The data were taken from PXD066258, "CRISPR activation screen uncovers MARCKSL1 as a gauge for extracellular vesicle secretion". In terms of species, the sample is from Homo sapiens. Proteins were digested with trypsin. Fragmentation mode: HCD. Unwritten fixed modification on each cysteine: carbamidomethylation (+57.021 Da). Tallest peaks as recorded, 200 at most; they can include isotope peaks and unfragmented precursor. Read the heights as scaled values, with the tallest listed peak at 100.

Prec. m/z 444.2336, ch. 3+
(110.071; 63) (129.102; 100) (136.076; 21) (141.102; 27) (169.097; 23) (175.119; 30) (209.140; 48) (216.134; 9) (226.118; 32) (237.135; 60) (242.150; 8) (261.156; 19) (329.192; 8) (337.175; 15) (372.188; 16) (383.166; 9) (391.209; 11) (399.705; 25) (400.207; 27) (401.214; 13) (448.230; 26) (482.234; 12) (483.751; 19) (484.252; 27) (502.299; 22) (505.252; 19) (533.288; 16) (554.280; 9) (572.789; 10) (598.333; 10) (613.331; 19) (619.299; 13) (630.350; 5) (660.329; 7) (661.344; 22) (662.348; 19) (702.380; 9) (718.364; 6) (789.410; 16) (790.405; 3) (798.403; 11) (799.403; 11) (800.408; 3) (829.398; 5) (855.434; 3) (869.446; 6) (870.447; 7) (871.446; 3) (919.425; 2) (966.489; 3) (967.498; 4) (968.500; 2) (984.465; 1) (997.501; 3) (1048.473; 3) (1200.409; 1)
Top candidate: AAQLDGLEARMR, tentative
Precursor neutral mass: 1329.679 Da
Interpreted peaks: 175.12 -> y1 | 533.29 -> y4 | 798.40 -> b8 | 869.45 -> b9 | 482.23 -> b5-NH3 | 799.40 -> b8 iso1 | 800.41 -> b8 iso2